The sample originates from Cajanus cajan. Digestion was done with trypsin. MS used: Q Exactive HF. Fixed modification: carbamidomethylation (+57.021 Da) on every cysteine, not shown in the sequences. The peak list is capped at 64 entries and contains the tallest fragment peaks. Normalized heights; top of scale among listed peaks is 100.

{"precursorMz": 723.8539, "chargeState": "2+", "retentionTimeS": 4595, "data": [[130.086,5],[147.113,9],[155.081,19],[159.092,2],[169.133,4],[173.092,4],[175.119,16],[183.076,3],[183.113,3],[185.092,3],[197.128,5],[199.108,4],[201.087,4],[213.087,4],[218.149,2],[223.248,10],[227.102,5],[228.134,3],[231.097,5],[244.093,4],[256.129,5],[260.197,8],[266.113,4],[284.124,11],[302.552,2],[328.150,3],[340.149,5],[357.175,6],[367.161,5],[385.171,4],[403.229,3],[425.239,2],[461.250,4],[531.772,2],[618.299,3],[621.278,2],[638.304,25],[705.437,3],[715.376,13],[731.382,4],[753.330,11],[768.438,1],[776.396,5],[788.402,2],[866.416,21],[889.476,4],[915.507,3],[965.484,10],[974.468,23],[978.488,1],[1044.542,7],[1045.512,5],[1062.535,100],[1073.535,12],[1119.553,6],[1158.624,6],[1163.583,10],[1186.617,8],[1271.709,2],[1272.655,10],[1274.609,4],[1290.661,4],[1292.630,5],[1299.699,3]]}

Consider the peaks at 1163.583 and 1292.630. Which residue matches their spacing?
That is a gap of 129.047, so it matches glutamate (E) (residue mass 129.043).

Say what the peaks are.
ion	m/z
y1	175.12
y4	638.30
y5	753.33
y6	866.42
y7	965.48
y8	1062.54
y8 2+	531.77
y9	1163.58
y10	1292.63
b2	155.08
b3	284.12
b4	385.17
y4-NH3	621.28
y8-NH3	1045.51
y10-H2O	1274.61
b3-H2O	266.11
b4-H2O	367.16
a3	256.13
a4	357.18
int(PV-CO)	169.13
int(PV)	197.13
int(TP)	199.11
int(ET-H2O)	213.09
int(PE)	227.10
int(ET)	231.10
int(PET)	328.15
int(PVLD)	425.24
imm. W	159.09

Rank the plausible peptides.
GPETPVLDNWYR (0.99)